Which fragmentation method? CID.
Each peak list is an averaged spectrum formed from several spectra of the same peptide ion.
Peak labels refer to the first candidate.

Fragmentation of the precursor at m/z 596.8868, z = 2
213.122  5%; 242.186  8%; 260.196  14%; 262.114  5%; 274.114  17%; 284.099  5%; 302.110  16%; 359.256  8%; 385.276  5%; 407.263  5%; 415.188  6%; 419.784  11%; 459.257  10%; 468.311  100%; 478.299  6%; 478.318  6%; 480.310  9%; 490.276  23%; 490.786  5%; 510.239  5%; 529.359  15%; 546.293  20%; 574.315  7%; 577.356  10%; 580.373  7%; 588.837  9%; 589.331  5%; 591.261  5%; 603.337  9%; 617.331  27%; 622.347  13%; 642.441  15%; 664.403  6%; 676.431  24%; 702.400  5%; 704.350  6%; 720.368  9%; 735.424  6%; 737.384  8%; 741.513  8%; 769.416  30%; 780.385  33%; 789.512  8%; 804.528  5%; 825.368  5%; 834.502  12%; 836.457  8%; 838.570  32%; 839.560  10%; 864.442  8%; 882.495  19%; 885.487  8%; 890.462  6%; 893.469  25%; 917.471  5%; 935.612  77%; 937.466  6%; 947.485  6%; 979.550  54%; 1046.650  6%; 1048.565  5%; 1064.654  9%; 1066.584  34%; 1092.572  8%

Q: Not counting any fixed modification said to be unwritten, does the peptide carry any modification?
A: No.

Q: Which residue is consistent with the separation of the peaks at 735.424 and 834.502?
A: Measured gap 99.078 versus residue mass 99.068: a match to valine (V).

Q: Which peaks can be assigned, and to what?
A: y2+ +LK = 260.196 | y3+ +V = 359.256 | y5+ +AV = 529.359 | y6+ +I = 642.441 | y7+ +V = 741.513 | y8+ +P = 838.570 | y8++ = 419.784 | y9+ +P = 935.612 | y9++ = 468.311 | y10+ +E = 1064.654 | b6+ = 664.403 | b7+ +A = 735.424 | b8+ +V = 834.502 | b10+ +VL = 1046.650 | y2-H2O+ = 242.186 | int(PPVI) = 407.263 | int(PPVIA) = 478.299 | int(PVIAV) = 480.310 | int(PPVIAV) = 577.356 | y8+ iso1 = 839.560

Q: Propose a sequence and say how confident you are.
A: KEPPVIAVVLK - very high, 99%

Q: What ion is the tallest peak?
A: The peak at m/z 468.311 is the ion y9++, which here means the last 9 residues (PPVIAVVLK), charge 2+.